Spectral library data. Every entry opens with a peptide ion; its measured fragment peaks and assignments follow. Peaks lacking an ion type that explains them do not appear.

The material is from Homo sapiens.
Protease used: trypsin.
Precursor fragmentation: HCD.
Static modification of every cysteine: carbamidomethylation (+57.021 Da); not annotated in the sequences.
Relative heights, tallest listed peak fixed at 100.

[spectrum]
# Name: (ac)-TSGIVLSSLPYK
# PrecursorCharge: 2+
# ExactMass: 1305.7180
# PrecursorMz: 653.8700
Peak m/z	intensity	annotation
129.103	25	y1-H2O
130.087	15	y1-NH3
136.076	16	immonium Y
144.066	16	b1
147.113	24	y1
213.087	13	b2-H2O
233.129	25	int PY-CO
258.145	11	int SGI
261.124	19	int PY
270.109	93	b3-H2O
288.119	89	b3
310.176	17	y2
373.207	25	a4
383.191	8	b4-H2O
401.203	66	b4
407.229	100	y3
500.272	26	b5
520.313	16	y4
607.346	12	y5
694.377	34	y6
807.462	26	y7
906.537	24	y8
How sure: fairly high